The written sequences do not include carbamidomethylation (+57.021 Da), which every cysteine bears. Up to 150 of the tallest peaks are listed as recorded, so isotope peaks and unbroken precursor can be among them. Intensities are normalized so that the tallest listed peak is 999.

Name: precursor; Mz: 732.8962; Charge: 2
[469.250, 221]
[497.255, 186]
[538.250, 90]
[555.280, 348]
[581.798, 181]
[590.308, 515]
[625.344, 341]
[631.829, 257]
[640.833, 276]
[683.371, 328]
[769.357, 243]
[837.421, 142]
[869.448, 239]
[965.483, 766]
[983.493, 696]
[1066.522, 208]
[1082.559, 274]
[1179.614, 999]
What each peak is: 538.250 y5-NH3 | 555.280 y5 | 581.798 y10-NH3^2 | 590.308 y10^2 | 625.344 int. PVNWK | 631.829 y11-H2O^2 | 640.833 y11^2 | 683.371 y6 | 869.448 y7 | 965.483 y8-H2O | 983.493 y8 | 1082.559 y9 | 1179.614 y10
Shortlist:
1. IATPVNWKPDQPV	high, 99%
Modified residues: none; Precursor mass error: +0.4 ppm; Backbone bonds with an ion: 7 of 12; Protein: 1-Cys peroxiredoxin PER1 (PER1, O04005); Protein's organism: Arabidopsis thaliana; Specificity: one end was not made by the enzyme

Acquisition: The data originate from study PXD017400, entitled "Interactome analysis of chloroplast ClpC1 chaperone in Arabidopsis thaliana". The sample was obtained from Arabidopsis thaliana. Conditions of this sample: material: rosette leaf, StrepTactin affinity eluate. Cleaved with trypsin. Analysis was carried out on Q Exactive.